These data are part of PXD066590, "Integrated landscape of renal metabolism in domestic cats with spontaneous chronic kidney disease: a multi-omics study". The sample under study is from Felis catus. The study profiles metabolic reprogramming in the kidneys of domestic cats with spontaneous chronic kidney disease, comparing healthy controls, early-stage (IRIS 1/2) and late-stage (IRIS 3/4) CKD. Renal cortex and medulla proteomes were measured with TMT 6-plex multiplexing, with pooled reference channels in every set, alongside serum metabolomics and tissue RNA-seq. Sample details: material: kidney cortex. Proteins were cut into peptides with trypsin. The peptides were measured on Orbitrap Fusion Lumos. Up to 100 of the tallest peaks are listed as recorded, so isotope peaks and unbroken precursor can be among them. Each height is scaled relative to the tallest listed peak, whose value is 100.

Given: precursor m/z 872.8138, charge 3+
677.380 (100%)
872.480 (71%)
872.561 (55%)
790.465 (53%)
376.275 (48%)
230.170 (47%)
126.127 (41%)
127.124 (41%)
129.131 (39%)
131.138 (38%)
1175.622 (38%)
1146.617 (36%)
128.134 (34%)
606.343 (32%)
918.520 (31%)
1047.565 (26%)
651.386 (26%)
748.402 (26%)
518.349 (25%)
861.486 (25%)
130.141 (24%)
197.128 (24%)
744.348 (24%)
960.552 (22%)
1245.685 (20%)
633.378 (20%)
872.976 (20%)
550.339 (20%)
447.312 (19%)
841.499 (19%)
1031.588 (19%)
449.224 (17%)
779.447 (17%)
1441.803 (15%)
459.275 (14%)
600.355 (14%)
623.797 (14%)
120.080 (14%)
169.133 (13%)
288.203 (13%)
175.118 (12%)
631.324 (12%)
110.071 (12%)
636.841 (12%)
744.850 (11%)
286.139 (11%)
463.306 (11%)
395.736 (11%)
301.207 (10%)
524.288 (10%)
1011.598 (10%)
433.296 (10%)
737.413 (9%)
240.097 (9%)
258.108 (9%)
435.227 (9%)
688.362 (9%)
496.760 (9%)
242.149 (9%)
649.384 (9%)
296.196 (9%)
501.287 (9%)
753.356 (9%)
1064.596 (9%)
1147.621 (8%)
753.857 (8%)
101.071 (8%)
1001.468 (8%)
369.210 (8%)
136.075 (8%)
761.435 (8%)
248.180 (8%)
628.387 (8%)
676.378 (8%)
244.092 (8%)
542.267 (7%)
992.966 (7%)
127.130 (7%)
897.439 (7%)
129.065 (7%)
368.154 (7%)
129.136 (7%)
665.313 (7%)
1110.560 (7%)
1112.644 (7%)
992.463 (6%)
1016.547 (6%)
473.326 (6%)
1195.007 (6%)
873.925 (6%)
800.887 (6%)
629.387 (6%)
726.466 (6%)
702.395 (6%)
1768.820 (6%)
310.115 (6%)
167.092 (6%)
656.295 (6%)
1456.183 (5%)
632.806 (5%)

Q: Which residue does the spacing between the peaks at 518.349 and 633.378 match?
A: The separation is 115.029, consistent with aspartate (D) at residue mass 115.027.

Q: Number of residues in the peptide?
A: The peptide has 21 residues.

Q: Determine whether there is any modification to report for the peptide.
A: Yes, list a TMT 6/10/11-plex tag on the N-terminus, deamidation on N13 and a TMT 6/10/11-plex tag on K21.

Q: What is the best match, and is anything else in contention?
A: (tmt)-ASAFALQEQPVVN(deam)AVIDDAAK(tmt)
Match confidence: 0.99

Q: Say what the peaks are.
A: y1 (376.275) | y2 (447.312) | y3 (518.349) | y4 (633.378) | y5 (748.402) | y6 (861.486) | y7 (960.552) | y8 (1031.588) | y9 (1146.617) | y10 (1245.685) | y12 (1441.803) | b1 (301.207) | b3 (459.275) | b4 (606.343) | b5 (677.380) | b6 (790.465) | b7 (918.520) | b8 (1047.565) | b9 (1175.622) | a5 (649.384) | a9 (1147.621) | int(PV-28) (169.133) | int(PV) (197.128) | int(QE-18) (240.097) | int(LQ) (242.149) | int(QE) (258.108) | int(VN(deam)A) (286.139) | int(PVV) (296.196) | immonium Q (101.071) | immonium F (120.080) | intact tag (230.170) | reporter ion (126.127) | reporter ion (127.124) | reporter ion (127.130) | reporter ion (128.134) | reporter ion (129.131) | reporter ion (129.136) | reporter ion (130.141) | reporter ion (131.138)

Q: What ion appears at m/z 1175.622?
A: The peak at m/z 1175.622 is the ion b9, which here means the first 9 residues (ASAFALQEQ), charge 1+.